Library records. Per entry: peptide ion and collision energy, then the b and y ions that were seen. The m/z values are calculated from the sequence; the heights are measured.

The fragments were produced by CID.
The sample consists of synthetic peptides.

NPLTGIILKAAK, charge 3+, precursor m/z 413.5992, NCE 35
212.103[12%] <b2>
265.687[4%] <y5++>
289.187[4%] <y3>
322.229[16%] <y6++>
325.187[16%] <b3>
378.771[24%] <y7++>
407.281[52%] <y8++>
426.235[4%] <b4>
457.805[88%] <y9++>
514.347[100%] <y10++>
530.366[8%] <y5>
546.842[8%] <b11++>
562.874[28%] <y11++>
596.340[4%] <b6>
643.450[4%] <y6>

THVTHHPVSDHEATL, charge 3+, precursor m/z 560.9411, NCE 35
233.150[17%] <y2>
239.114[21%] <b2>
285.648[4%] <y5++>
304.187[4%] <y3>
338.182[12%] <b3>
343.161[6%] <y6++>
357.178[31%] <b6++>
405.704[2%] <b7++>
433.229[8%] <y4>
439.230[4%] <b4>
455.238[15%] <b8++>
484.738[52%] <y9++>
498.754[6%] <b9++>
553.267[19%] <y10++>
556.268[2%] <b10++>
570.288[10%] <y5>
576.289[13%] <b5>
621.797[8%] <y11++>
624.797[29%] <b11++>
672.321[31%] <y12++>
685.315[4%] <y6>
689.318[38%] <b12++>
713.348[44%] <b6>
721.855[79%] <y13++>
724.837[100%] <b13++>
772.347[8%] <y7>
775.361[15%] <b14++>
968.468[19%] <y9>
1111.528[2%] <b10>

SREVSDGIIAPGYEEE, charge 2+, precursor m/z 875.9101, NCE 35
472.251[2%] <b4>
514.772[1%] <b10++>
673.341[1%] <b13++>
674.310[6%] <b6>
723.283[98%] <y6>
737.862[2%] <b14++>
794.320[51%] <y7>
802.384[8%] <b15++>
832.394[2%] <y15++>
844.416[15%] <b8>
907.404[7%] <y8>
957.500[50%] <b9>
1028.537[100%] <b10>
1077.510[2%] <y10>
1125.590[1%] <b11>
1279.569[1%] <y12>
1345.675[3%] <b13>
1474.717[3%] <b14>

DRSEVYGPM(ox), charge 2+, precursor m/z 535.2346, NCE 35
166.053[2%] <y1>
263.106[32%] <y2>
272.135[3%] <b2>
320.127[74%] <y3>
404.185[1%] <b7++>
452.712[4%] <b8++>
477.721[5%] <y8++>
483.191[78%] <y4>
488.210[9%] <b4>
582.259[8%] <y5>
587.278[76%] <b5>
750.342[100%] <b6>
798.334[5%] <y7>
807.363[49%] <b7>

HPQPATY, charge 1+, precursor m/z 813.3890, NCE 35
235.119[2%] <b2>
283.129[9%] <y2>
354.166[6%] <y3>
363.178[27%] <b3>
451.219[40%] <y4>
531.267[3%] <b5>
579.277[100%] <y5>
632.315[12%] <b6>
676.330[97%] <y6>

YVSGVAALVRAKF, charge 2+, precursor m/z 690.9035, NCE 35
263.139[17%] <b2>
294.181[13%] <y2>
350.171[4%] <b3>
365.218[13%] <y3>
367.240[2%] <y6++>
402.758[2%] <y7++>
407.193[16%] <b4>
438.277[8%] <y8++>
487.811[11%] <y9++>
506.261[23%] <b5>
508.798[11%] <b10++>
516.322[10%] <y10++>
521.319[35%] <y4>
544.317[13%] <b11++>
559.838[92%] <y11++>
577.298[21%] <b6>
608.364[93%] <b12++>
609.372[73%] <y12++>
620.388[54%] <y5>
648.335[18%] <b7>
733.472[43%] <y6>
761.419[18%] <b8>
804.509[57%] <y7>
860.488[12%] <b9>
875.546[100%] <y8>
974.615[9%] <y9>
1016.589[22%] <b10>
1031.636[13%] <y10>
1087.626[27%] <b11>
1118.668[40%] <y11>
1215.721[5%] <b12>

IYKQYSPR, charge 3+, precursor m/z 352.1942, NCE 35
175.119[3%] <y1>
261.637[3%] <y4++>
272.172[15%] <y2>
277.155[6%] <b2>
325.666[5%] <y5++>
359.204[9%] <y3>
389.714[38%] <y6++>
392.205[4%] <b6++>
405.250[1%] <b3>
440.732[2%] <b7++>
471.246[100%] <y7++>
522.267[4%] <y4>
650.326[8%] <y5>

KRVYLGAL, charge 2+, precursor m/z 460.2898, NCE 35
132.102[3%] <y1>
203.139[9%] <y2>
260.160[5%] <y3>
285.203[4%] <b2>
330.713[6%] <b5++>
359.224[4%] <b6++>
373.245[6%] <y4>
384.272[2%] <b3>
394.742[100%] <b7++>
396.242[4%] <y7++>
536.308[1%] <y5>
547.335[11%] <b4>
635.376[2%] <y6>
660.419[31%] <b5>
717.441[19%] <b6>
788.478[27%] <b7>
791.477[4%] <y7>

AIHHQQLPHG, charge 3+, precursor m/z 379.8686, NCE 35
185.128[7%] <b2>
213.098[2%] <y2>
294.156[4%] <b5++>
310.151[8%] <y3>
322.187[5%] <b3>
340.180[7%] <y6++>
358.185[6%] <b6++>
408.709[17%] <y7++>
414.727[6%] <b7++>
423.235[5%] <y4>
459.246[9%] <b4>
463.254[3%] <b8++>
477.239[100%] <y8++>
533.781[6%] <y9++>
551.294[2%] <y5>
679.352[2%] <y6>
816.411[1%] <y7>

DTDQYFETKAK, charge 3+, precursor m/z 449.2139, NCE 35
217.082[8%] <b2>
218.150[1%] <y2>
224.150[2%] <y4++>
288.671[1%] <y5++>
332.109[1%] <b3>
362.205[6%] <y6++>
443.737[73%] <y7++>
507.766[14%] <y8++>
565.280[100%] <y9++>
576.335[2%] <y5>
615.804[5%] <y10++>
623.231[1%] <b5>